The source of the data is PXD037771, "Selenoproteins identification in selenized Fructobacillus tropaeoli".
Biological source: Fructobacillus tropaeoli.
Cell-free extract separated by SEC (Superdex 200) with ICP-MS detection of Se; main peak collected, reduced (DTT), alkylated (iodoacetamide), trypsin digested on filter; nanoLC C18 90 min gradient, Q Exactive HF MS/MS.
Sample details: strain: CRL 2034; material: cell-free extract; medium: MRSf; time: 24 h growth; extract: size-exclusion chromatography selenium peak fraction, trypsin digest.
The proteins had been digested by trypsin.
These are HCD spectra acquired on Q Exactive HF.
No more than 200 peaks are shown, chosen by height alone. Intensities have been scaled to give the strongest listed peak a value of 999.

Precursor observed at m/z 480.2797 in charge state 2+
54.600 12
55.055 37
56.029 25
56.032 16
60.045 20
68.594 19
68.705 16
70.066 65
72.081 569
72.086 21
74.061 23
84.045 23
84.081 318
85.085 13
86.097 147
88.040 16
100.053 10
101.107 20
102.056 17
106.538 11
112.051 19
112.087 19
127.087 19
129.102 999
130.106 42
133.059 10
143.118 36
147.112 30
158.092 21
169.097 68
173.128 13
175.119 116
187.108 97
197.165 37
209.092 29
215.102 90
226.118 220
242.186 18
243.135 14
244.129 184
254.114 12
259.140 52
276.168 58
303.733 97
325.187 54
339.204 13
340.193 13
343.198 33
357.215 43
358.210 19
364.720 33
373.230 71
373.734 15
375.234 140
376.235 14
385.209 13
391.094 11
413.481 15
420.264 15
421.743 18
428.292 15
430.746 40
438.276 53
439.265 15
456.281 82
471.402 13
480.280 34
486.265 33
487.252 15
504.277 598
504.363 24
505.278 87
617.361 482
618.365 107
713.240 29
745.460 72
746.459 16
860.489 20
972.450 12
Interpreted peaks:
* 175.119 = y1
* 276.168 = y2
* 375.234 = y3
* 504.277 = y4
* 617.361 = y5
* 745.460 = y6
* 373.230 = y6^2+
* 860.489 = y7
* 430.746 = y7^2+
* 215.102 = b2
* 343.198 = b3
* 456.281 = b4
* 158.092 = y1-NH3
* 259.140 = y2-NH3
* 358.210 = y3-NH3
* 486.265 = y4-H2O
* 487.252 = y4-NH3
* 244.129 = y4-NH3^2+
* 364.720 = y6-NH3^2+
* 421.743 = y7-H2O^2+
* 325.187 = b3-H2O
* 438.276 = b4-H2O
* 187.108 = a2
* 480.280 = parent^2+
* 242.186 = internal KI
* 243.135 = internal IE
* 357.215 = internal DKI
* 72.081 = V immonium
* 74.061 = T immonium
* 84.045 = E-H2O immonium
* 84.081 = K-NH3 immonium
* 86.097 = L/I immonium
* 88.040 = D immonium
* 101.107 = K immonium
* 102.056 = E immonium
* 112.087 = R-NH3 immonium
* 85.085 = K-NH3 immonium isotope
* 373.734 = y6^2+ isotope
* 376.235 = y3 isotope
* 505.278 = y4 isotope
* 618.365 = y5 isotope
* 746.459 = y6 isotope
Interpretation: VDKIEVTR - very high, 99%
Modified residues: none
Molecular formula: C41H74N12O14
Calculated mass: 958.5447 Da
Precursor mass error: +0.1 ppm
From protein: Large ribosomal subunit protein bL19 (rplS, A0A3F3GX72)
Location: 83-90
Observed mass: 958.545 Da
Order not shown by the fragments: none